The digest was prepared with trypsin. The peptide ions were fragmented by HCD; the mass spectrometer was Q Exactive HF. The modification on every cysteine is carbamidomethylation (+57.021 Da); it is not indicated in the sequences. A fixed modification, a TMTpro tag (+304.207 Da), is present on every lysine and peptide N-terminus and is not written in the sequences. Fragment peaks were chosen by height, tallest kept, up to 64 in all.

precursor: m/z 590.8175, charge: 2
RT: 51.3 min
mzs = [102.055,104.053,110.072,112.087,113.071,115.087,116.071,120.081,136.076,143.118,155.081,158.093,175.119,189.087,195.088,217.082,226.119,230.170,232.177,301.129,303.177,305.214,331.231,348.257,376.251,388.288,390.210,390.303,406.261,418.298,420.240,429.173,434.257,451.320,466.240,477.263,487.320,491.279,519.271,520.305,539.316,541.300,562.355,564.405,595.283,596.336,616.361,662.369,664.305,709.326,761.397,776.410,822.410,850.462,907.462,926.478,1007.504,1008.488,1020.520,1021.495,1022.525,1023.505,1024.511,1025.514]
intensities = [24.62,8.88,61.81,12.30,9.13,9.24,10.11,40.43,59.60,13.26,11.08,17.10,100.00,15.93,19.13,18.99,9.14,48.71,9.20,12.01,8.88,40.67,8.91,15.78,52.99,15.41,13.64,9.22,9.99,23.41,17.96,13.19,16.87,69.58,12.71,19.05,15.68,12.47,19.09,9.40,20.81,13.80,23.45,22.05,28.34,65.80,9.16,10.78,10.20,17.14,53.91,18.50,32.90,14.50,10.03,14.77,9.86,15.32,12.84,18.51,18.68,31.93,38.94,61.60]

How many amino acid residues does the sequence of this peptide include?
Peptide length = 7 residues.

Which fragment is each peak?
y(1) +R (175.119), y(4) +NMV (519.271), y(6) +IE (761.397), b(1) +D (420.240), b(3) +IE (662.369), b(4) +N (776.410), y(1)-NH3 (158.093), Imm-E (102.055), Imm-M (104.053), Imm-R-NH3 (112.087), whole tag (305.214)

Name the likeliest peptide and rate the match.
* DIENMVR | near certain

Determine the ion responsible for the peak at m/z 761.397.
At m/z 761.397 the ion is y(6), which denotes the last 6 residues (IENMVR), charge 1+.